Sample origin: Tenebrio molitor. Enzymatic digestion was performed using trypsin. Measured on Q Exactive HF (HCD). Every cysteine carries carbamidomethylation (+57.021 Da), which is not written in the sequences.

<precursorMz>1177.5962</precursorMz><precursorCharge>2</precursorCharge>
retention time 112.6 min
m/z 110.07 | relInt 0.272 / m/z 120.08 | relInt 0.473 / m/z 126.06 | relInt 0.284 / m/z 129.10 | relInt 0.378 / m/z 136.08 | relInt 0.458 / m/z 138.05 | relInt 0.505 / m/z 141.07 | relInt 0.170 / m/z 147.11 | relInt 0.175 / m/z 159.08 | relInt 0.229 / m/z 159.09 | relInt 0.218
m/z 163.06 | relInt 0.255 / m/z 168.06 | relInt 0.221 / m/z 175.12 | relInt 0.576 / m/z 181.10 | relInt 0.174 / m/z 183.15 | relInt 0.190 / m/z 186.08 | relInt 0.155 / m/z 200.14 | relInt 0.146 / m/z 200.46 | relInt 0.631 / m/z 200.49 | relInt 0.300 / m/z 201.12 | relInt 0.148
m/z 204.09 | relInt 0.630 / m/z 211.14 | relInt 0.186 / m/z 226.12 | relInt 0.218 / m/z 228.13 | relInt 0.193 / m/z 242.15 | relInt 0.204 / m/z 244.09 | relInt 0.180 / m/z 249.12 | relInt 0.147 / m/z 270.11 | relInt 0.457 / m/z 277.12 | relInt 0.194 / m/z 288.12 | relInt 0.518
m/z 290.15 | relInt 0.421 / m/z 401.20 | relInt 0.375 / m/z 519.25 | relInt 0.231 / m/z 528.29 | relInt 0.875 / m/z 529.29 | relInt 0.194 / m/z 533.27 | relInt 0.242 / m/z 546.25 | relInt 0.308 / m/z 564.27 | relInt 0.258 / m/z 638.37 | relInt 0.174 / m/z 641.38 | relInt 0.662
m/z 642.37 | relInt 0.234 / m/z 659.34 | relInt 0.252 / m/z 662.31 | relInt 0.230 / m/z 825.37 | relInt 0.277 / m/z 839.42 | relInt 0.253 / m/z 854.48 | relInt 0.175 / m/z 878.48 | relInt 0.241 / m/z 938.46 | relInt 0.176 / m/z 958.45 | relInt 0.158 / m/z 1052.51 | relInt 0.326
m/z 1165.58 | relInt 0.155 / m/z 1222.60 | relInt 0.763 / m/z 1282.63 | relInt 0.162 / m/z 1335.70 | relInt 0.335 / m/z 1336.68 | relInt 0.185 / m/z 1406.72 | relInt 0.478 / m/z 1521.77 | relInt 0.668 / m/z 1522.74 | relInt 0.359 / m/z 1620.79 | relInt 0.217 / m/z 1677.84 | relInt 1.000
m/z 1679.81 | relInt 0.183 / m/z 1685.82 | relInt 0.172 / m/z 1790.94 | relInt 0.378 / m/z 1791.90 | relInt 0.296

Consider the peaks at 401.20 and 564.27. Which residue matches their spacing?
A difference of 163.07 is observed; it matches tyrosine (Y), residue mass 163.06.

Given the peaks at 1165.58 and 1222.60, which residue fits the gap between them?
The gap comes to 57.02. The residue that fits is glycine (G), residue mass 57.02.

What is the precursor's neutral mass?
2353.178 Da, found by subtracting 1.00728 from the m/z and multiplying the difference by 2.

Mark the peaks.
175.12: y1 +R | 290.15: y2 +D | 533.27: y4 +KD | 662.31: y5 +E | 825.37: y6 +Y | 938.46: y7 +I | 1052.51: y8 +N | 1165.58: y9 +L | 1222.60: y10 +G | 1335.70: y11 +L | 1406.72: y12 +A | 1521.77: y13 +D | 1677.84: y15 +GV | 839.42: y15^2 | 1790.94: y16 +L | 159.08: b2 +GT | 288.12: b3 +E | 401.20: b4 +L | 564.27: b5 +Y | 141.07: b2-H2O | 270.11: b3-H2O | 546.25: b5-H2O | 659.34: b6-H2O | 200.14: LN-CO internal | 228.13: LN internal | 242.15: ALG internal | 136.08: imm Y

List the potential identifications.
GTELYLGVDALGLNIYEKDDR (99%)

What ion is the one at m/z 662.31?
The ion at m/z 662.31 is y5, corresponding to the last 5 residues (EKDDR), charge 1+.

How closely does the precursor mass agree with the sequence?
Computed m/z 1177.5974, giving -1.0 ppm error.

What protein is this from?
FERM domain-containing protein (GEV33_008108, A0A8J6HJD9), residues 256 to 276.

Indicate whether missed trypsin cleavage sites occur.
Cleavage did not occur after K18; the total is 1.